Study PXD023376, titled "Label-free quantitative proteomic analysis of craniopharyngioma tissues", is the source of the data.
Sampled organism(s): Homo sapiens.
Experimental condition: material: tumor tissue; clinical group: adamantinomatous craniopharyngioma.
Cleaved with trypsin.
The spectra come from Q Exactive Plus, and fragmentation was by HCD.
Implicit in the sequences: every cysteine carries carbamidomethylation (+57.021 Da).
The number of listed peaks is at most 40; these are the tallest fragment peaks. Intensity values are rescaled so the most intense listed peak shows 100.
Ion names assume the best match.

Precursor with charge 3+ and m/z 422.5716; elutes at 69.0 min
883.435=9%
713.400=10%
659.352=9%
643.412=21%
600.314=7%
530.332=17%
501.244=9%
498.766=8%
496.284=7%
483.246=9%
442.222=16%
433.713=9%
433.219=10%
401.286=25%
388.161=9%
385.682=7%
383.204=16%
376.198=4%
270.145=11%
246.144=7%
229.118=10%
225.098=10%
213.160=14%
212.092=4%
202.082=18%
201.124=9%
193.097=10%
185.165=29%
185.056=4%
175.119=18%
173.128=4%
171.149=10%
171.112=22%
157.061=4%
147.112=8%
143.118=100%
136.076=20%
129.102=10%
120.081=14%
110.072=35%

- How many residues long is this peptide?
  A total of 11 residues.

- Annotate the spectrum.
  246.14  y2
383.20  y3
496.28  y4
659.35  y5
883.44  y7
442.22  y7^2
498.77  y8^2
171.11  b2
229.12  y2-NH3
433.22  y7-H2O^2
433.71  y7-NH3^2
143.12  a2
173.13  int LS-CO
185.17  int VL-CO
201.12  int LS
213.16  int VL
225.10  int SH
388.16  int SHY
501.24  int LSHY
110.07  Imm-H
136.08  Imm-Y

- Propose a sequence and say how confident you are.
  AVVLSHYIHNL
Confidence: 99%

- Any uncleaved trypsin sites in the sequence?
  It has none.

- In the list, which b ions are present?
  b2.